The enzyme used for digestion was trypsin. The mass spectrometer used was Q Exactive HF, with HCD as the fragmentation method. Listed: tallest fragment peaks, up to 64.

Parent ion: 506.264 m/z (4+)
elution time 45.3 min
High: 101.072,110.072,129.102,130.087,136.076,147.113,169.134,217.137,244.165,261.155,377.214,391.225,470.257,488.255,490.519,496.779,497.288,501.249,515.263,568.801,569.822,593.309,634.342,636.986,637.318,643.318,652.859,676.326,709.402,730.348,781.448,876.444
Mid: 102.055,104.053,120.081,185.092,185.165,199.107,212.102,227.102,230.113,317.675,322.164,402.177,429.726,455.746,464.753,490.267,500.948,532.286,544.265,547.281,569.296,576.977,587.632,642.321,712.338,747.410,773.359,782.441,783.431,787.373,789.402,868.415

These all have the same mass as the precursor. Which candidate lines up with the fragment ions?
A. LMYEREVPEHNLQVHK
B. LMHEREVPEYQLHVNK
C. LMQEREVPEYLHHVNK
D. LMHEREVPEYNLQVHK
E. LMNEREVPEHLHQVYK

C, sequence LMQEREVPEYLHHVNK.

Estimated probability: 99%
Peak identities: 147.113 y_1; 261.155 y_2; 497.288 y_4; 634.342 y_5; 317.675 y_5^2+; 455.746 y_7^2+; 568.801 y_9^2+; 593.309 y_14^3+; 636.986 y_15^3+; 787.373 b_6; 129.102 y_1-H2O; 130.087 y_1-NH3; 217.137 a_2; 101.072 imm(Q); 102.055 imm(E); 104.053 imm(M); 110.072 imm(H); 136.076 imm(Y); 637.318 y_15^3+ iso1